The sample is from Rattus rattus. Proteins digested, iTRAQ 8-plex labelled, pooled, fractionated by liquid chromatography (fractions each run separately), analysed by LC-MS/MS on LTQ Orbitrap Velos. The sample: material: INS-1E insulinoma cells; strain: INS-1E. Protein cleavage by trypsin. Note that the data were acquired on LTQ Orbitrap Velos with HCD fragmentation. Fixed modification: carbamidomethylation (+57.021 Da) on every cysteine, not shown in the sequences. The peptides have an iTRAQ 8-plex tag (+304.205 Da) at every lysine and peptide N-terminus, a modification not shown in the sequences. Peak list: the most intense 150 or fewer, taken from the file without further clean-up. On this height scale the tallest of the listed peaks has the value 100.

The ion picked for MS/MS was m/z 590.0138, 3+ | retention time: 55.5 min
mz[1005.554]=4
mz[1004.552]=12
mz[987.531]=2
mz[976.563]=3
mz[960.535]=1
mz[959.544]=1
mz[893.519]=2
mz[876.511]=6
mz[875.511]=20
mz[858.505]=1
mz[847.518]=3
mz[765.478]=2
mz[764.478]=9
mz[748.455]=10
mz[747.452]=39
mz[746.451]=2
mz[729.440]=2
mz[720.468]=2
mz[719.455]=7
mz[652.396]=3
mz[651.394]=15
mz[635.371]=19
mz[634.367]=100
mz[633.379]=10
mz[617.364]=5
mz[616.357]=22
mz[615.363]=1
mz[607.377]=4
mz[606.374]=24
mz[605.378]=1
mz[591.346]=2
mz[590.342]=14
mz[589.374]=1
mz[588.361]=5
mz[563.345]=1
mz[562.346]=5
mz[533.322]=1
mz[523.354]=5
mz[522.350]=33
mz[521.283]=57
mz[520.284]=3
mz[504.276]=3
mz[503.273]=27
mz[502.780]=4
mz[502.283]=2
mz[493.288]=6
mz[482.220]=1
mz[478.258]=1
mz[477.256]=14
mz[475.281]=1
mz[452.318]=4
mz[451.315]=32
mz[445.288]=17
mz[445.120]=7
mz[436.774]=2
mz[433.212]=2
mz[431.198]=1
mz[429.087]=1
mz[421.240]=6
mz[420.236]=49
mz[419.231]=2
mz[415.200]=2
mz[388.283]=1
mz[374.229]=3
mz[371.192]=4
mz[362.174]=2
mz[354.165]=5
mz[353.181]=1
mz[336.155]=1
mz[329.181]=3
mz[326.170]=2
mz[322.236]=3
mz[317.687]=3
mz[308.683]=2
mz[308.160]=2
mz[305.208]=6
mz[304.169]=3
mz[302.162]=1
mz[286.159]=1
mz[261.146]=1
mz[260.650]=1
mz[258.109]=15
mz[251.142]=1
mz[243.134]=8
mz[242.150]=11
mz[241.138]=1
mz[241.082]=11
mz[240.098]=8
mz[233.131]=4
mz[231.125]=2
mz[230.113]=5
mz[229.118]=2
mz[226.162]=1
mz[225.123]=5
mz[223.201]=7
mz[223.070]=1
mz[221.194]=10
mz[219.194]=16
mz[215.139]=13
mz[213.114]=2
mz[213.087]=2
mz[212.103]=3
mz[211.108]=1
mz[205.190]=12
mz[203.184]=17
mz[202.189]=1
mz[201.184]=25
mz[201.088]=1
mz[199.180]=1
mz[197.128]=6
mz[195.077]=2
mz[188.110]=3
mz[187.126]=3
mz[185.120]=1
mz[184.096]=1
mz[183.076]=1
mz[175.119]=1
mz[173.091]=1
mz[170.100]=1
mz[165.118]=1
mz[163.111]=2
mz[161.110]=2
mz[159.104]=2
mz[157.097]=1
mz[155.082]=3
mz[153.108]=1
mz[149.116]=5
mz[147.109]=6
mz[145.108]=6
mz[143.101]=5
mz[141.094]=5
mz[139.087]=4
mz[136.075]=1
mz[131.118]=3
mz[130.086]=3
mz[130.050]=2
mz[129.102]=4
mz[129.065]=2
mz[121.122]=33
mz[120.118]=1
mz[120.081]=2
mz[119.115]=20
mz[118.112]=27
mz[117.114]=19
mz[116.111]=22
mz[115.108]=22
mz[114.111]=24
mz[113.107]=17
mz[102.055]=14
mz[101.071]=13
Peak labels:
m/z 101.07: imm Q
m/z 102.06: imm E
m/z 113.11: reporter ion
m/z 114.11: reporter ion
m/z 115.11: reporter ion
m/z 116.11: reporter ion
m/z 117.11: reporter ion
m/z 118.11: reporter ion
m/z 119.12: reporter ion
m/z 120.12: reporter ion
m/z 121.12: reporter ion
m/z 173.09: internal EA-CO
m/z 183.08: internal EA-H2O
m/z 197.13: internal TL-H2O
m/z 201.09: internal EA
m/z 215.14: internal TL
m/z 225.12: internal EL-H2O
m/z 226.16: y1++
m/z 230.11: internal QE-CO
m/z 240.10: internal QE-H2O
m/z 242.15: internal LQ
m/z 243.13: internal EL
m/z 258.11: internal QE
m/z 305.21: cleaved tag
m/z 317.69: y3-NH3++
m/z 353.18: internal LQE-H2O
m/z 371.19: internal LQE
m/z 374.23: y4-NH3++
m/z 420.24: b1+
m/z 421.24: b1+ iso1
m/z 451.32: y1+
m/z 452.32: y1+ iso1
m/z 493.29: a2+
m/z 502.28: y6-H2O++
m/z 502.78: y6-NH3++
m/z 503.27: b2-H2O+
m/z 504.28: b2-H2O+ iso1
m/z 521.28: b2+
m/z 522.35: y2+
m/z 523.35: y2+ iso1
m/z 606.37: a3+
m/z 607.38: a3+ iso1
m/z 615.36: y8-H2O++
m/z 616.36: b3-H2O+
m/z 617.36: b3-H2O+ iso1
m/z 633.38: y3-H2O+
m/z 634.37: b3+
m/z 635.37: b3+ iso1
m/z 651.39: y3+
m/z 652.40: y3+ iso1
m/z 719.46: a4+
m/z 720.47: a4+ iso1
m/z 729.44: b4-H2O+
m/z 747.45: b4+
m/z 748.46: b4+ iso1
m/z 764.48: y4+
m/z 765.48: y4+ iso1
m/z 847.52: a5+
m/z 875.51: b5+
m/z 876.51: b5+ iso1
m/z 893.52: y5+
m/z 976.56: a6+
m/z 987.53: b6-NH3+
m/z 1004.55: b6+
m/z 1005.55: b6+ iso1
Ranked matches: {"DTLLQELEAK": "firm"}
Mods: only the fixed ones; Elemental formula: C64[13C]14H134N18[15N]2O25; Theoretical neutral mass: 1767.0239 Da; Bond coverage: 9 of 9; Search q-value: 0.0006